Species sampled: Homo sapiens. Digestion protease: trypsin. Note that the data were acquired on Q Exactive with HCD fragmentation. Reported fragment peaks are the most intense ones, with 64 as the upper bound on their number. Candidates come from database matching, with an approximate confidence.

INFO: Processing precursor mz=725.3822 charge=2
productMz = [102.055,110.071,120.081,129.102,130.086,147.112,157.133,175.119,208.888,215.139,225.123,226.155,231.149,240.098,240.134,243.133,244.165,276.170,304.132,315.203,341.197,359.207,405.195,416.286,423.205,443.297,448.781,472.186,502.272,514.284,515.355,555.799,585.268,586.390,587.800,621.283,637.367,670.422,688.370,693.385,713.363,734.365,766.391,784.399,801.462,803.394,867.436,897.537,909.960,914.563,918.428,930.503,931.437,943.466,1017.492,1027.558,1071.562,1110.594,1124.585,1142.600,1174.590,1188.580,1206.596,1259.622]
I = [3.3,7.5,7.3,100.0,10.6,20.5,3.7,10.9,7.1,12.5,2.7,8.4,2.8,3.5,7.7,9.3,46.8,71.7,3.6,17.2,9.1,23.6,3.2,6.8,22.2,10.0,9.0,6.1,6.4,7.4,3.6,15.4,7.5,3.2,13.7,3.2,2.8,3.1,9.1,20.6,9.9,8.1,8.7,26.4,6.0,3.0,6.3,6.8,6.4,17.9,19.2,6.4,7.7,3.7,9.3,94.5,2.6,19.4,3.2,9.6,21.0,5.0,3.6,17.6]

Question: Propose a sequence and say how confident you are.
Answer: FKM(+15.99)PEMNIKAPK [confident, 99%]

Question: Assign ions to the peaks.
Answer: immonium E 102.055, immonium F 120.081, y1-H2O+ 129.102, y1-NH3+ 130.086, y1+ 147.112, y2-H2O+ 226.155, y2+ 244.165, b2+ 276.170, y3+ 315.203, b3-CH4SO+ 359.207, b3-H2O+ 405.195, b3+ 423.205, y4+ 443.297, internal PEMN 472.186, y9++ 514.284, y10-CH4SO++ 555.799, internal PEMNI 585.268, y10++ 587.800, y6+ 670.422, prec-CH4SO++ 693.385, internal PEMNIK 713.363, y7+ 801.462, y8+ 930.503, b8-CH4SO+ 943.466, y9+ 1027.558, b9-CH4SO+ 1071.562, y10-CH4SO+ 1110.594, b10-CH4SO+ 1142.600, y10+ 1174.590, b10-H2O+ 1188.580, b10+ 1206.596

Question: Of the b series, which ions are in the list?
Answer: b2, b3 and b10.

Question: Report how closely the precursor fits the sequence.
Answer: Against the calculated m/z of 725.3833, the error is -1.5 ppm.